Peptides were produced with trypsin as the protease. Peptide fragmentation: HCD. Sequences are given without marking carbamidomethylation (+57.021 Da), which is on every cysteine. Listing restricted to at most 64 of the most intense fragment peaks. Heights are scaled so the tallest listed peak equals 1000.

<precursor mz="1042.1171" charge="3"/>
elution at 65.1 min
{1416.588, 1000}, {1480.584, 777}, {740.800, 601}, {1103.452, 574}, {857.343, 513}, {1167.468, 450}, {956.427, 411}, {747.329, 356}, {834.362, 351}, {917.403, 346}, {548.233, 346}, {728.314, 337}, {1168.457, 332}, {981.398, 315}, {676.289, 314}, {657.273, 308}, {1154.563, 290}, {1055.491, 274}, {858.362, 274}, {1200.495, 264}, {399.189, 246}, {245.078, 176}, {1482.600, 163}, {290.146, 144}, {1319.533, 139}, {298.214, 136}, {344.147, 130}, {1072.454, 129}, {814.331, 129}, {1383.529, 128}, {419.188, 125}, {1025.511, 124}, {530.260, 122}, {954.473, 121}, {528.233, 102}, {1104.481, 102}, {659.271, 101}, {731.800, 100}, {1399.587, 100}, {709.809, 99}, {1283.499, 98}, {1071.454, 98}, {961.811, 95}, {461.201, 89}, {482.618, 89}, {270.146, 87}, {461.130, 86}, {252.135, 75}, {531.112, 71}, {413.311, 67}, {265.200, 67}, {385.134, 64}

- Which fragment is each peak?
  y2 +DR = 290.146, y3 +E = 419.188, y4 +E = 548.233, y5 +Q = 676.289, y6 +A = 747.329, y7 +S = 834.362, y8 +M(ox) = 981.398, y10 +GE = 1167.468, y12 +TD = 1383.529, y13 +P = 1480.584, y13^2 = 740.800, y14^2 +F = 814.331, b3 +VVV = 298.214, b9 = 954.473, b10 +A = 1025.511, b11 +E = 1154.563, y5-17 = 659.271, y8-64 = 917.403, y12-64 = 1319.533, y13-64 = 1416.588, y13-18^2 = 731.800, internal DE = 245.078, internal PAT-18 = 252.135, internal PAT = 270.146, internal EVD = 344.147, internal PATE = 399.189, internal FPTD = 461.201, internal PATEE = 528.233, internal PATEEE = 657.273

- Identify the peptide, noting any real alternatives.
  1. VVVPATEEEAEVDEFPTDGEM(ox)SAQEEDR - 99%

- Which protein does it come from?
  Pescadillo homolog (PES1, O00541), residues 286 to 313.

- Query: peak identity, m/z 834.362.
  The ion at m/z 834.362 is y7, corresponding to the last 7 residues (SAQEEDR), charge 1+.

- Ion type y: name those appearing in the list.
  y2, y3, y4, y5, y6, y7, y8, y10, y12, y13 and y14.

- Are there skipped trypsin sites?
  None were missed.